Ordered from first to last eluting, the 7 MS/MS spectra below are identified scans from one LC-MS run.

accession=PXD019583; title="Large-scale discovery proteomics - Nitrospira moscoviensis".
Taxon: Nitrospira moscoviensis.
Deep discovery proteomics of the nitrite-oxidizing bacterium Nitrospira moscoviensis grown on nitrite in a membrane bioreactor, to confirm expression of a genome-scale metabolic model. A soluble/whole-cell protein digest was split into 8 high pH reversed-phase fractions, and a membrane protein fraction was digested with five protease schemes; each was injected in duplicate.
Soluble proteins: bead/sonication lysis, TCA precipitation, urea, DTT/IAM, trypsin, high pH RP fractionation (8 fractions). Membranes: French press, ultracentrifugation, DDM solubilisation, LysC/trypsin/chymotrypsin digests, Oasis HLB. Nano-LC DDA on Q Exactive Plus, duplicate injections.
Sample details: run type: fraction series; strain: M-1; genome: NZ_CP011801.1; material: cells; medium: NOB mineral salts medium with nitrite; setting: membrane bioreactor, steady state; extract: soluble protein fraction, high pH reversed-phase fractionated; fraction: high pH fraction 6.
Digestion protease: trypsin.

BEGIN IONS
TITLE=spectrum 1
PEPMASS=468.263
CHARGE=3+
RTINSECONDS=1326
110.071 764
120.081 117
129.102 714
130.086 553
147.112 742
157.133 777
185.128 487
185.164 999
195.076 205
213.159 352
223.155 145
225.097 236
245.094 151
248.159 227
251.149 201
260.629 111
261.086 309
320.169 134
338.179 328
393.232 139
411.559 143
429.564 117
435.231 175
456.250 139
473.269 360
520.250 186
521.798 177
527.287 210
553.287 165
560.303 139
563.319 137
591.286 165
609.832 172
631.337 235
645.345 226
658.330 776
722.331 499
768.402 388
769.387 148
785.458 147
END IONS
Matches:
1. LALSHLHASPQTK (99%)
Modified residues: none | Observed mass: 1401.767 Da
Fragment assignments:
147.112 y1
248.159 y2
473.269 y4
560.303 y5
631.337 y6
768.402 y7
553.287 y10++
609.832 y11++
645.345 y12++
185.128 b2
129.102 y1-H2O
130.086 y1-NH3
157.133 a2
223.155 HL-CO internal
225.097 SH internal
251.149 HL internal
320.169 LSH-H2O internal
338.179 LSH internal
110.071 imm(H)

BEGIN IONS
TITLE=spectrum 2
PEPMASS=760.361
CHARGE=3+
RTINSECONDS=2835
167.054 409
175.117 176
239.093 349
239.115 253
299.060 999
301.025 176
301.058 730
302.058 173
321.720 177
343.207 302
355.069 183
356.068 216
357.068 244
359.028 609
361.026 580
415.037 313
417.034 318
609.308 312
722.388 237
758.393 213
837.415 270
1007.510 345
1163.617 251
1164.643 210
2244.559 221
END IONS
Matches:
1. MQGYFHGTGHGVGLDIHEAPR (90%)
Modified residues: none | Observed mass: 2278.061 Da
Fragment assignments:
175.117 y1
343.207 y3
609.308 y5
722.388 y6
837.415 y7
1007.510 y9
1163.617 y11
758.393 y15++

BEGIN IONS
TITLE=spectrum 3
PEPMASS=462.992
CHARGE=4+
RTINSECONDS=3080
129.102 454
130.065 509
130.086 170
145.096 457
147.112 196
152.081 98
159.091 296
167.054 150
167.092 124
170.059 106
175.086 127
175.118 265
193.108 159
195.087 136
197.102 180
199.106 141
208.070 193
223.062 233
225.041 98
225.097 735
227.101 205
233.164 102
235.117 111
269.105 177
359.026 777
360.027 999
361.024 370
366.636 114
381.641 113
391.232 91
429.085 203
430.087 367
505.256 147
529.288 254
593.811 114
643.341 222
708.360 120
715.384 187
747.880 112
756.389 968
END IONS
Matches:
1. ISHPEVEWRPIAQMR (99%)
Modified residues: none | Observed mass: 1847.939 Da
Fragment assignments:
175.118 y1
505.256 y4
715.384 y6
529.288 y8++
593.811 y9++
643.341 y10++
756.389 y12++
747.880 y12-NH3++
159.091 imm(W)

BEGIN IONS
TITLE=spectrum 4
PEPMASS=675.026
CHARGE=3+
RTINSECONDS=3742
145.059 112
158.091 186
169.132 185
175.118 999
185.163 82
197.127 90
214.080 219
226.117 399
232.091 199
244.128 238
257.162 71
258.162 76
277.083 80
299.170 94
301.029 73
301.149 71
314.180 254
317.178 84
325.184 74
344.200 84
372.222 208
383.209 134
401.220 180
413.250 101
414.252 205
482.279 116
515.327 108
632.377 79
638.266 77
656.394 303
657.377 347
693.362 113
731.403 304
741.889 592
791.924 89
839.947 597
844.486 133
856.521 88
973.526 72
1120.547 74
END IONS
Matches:
1. SGSLPVPQVGLPYRPGQDR (90%)
Modified residues: none | Observed mass: 2022.056 Da
Fragment assignments:
175.118 y1
693.362 y12++
741.889 y13++
839.947 y15++
145.059 b2
232.091 b3
158.091 y1-NH3
214.080 b3-H2O
325.184 VPQ internal

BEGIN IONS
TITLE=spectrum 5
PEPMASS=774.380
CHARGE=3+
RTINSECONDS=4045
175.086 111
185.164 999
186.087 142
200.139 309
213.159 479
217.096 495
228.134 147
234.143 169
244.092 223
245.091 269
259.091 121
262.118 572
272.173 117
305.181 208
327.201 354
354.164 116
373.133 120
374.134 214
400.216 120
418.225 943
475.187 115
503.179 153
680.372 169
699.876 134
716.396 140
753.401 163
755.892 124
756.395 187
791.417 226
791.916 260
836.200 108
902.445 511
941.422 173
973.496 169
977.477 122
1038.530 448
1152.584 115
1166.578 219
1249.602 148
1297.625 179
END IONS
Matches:
1. IVNISSDGTHMGAPGMTAYLGTK (90%)
Modified residues: none | Observed mass: 2320.118 Da
Fragment assignments:
305.181 y3
753.401 y7
1038.530 y10
1166.578 y12
1297.625 y13
941.422 y19++
213.159 b2
327.201 b3
185.164 a2

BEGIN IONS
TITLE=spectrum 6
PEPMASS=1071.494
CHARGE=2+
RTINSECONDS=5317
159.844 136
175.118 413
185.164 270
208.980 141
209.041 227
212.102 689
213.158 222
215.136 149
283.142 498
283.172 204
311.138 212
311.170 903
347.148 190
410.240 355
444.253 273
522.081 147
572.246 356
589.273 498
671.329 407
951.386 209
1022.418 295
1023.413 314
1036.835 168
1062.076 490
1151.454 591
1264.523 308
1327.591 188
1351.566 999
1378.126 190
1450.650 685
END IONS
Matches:
1. FYAPNVVSIEAC[Carbamidomethyl]AMPGMER (90%)
Modified residues: carbamidomethylation on C12 | Observed mass: 2140.973 Da
Fragment assignments:
175.118 y1
589.273 y5
951.386 y8
1022.418 y9
1151.454 y10
1264.523 y11
1351.566 y12
1450.650 y13
311.138 b2
572.246 y5-NH3
283.142 a2
212.102 PN internal
311.170 PNV internal
410.240 PNVV internal
1023.413 y9 isotope

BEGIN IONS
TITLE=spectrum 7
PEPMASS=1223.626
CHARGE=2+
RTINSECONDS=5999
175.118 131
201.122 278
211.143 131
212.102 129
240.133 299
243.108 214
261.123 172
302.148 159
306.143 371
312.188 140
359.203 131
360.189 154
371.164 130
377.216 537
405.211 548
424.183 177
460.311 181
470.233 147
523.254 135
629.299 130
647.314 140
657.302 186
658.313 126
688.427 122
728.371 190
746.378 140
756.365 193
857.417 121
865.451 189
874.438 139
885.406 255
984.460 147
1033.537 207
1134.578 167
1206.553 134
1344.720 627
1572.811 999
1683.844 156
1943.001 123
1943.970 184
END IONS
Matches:
1. VTGFVGGGAQPMPLTSEEVESLLK (90%)
Modified residues: none | Observed mass: 2445.237 Da
Fragment assignments:
460.311 y4
688.427 y6
1033.537 y9
1134.578 y10
1344.720 y12
1572.811 y14
201.122 b2
405.211 b4
746.378 b9
874.438 b10
1683.844 y15-NH3
240.133 b3-H2O
728.371 b9-H2O
857.417 b10-NH3
377.216 a4
211.143 PL internal
243.108 GGGA internal
306.143 TGF internal
312.188 PLT internal
657.302 PLTSEE internal